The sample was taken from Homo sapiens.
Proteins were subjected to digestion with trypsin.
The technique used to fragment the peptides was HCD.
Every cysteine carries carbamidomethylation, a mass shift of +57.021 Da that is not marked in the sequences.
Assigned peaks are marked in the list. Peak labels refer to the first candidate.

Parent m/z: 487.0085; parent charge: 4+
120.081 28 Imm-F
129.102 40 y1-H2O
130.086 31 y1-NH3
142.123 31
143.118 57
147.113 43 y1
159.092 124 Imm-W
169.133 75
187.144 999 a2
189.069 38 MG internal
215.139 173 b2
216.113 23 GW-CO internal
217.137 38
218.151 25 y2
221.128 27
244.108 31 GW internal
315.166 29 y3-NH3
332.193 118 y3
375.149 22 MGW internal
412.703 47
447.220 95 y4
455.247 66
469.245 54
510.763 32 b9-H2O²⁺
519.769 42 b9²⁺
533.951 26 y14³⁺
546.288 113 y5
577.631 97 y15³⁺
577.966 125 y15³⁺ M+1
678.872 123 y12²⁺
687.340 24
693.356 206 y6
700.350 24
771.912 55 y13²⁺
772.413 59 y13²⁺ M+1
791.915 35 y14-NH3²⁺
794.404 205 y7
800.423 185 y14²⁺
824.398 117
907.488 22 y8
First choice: TLMGWGVRHITFVDNAK
Confidence in the match: high
Runners-up: nothing close
Modifications: none | Calculated monoisotopic mass: 1944.0040 Da | Share of listed intensity explained: 85% | Backbone bonds with an ion: 12 of 16 | From protein: Ubiquitin-like modifier-activating enzyme ATG7 (ATG7, O95352) | Neutral mass: 1944.005 Da